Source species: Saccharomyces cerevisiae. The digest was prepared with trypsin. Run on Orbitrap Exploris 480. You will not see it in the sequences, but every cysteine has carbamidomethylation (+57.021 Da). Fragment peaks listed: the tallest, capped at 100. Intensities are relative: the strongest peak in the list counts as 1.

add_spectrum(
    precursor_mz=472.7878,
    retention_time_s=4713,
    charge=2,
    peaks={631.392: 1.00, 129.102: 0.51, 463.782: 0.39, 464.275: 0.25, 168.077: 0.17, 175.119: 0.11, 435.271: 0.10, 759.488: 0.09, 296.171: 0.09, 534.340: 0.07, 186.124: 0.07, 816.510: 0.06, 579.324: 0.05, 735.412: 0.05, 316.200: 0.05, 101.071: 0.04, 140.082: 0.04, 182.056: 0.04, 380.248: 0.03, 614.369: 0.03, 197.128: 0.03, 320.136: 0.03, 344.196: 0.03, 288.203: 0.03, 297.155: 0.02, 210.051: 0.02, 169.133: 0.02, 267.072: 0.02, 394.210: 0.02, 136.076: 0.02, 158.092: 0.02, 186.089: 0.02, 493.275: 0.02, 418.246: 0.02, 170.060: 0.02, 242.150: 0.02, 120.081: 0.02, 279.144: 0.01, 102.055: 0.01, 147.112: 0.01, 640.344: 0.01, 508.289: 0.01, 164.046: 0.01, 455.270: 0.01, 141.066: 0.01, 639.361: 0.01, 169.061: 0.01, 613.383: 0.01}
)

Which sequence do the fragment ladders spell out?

The 2+ precursor ion, m/z 472.7878, has neutral mass 943.561 Da.

Series: y; read from: C-terminus; start: water plus a proton (19.018):
y1 175.119: +156.101 = R
y2 288.203: +113.084 = L/I
y3 435.271: +147.068 = F
y4 534.340: +99.069 = V
y5 631.392: +97.052 = P
y6 759.488: +128.096 = K
y7 816.510: +57.022 = G
How far from the last y ion to MH+? 128.06 = Q

The assignment is QGKPVFIR, and calculation gives its mass as 943.560 Da. The steps do not tell L from I, so the letters chosen there are not shown by the ladders.

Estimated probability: 99%
Marked peaks: 101.071 -> a1; 120.081 -> imm F; 158.092 -> a2; 168.077 -> b2-H2O; 169.061 -> b2-NH3; 169.133 -> internal PV-CO; 175.119 -> y1; 186.089 -> b2; 186.124 -> internal GK; 197.128 -> internal PV; 288.203 -> y2; 296.171 -> b3-H2O; 297.155 -> b3-NH3; 316.200 -> y5++; 344.196 -> internal PVF; 380.248 -> y6++; 394.210 -> b4-NH3; 418.246 -> y3-NH3; 435.271 -> y3; 463.782 -> prec-H2O++; 464.275 -> prec-NH3++; 493.275 -> b5-NH3; 534.340 -> y4; 614.369 -> y5-NH3; 631.392 -> y5; 639.361 -> b6-H2O; 640.344 -> b6-NH3; 759.488 -> y6; 816.510 -> y7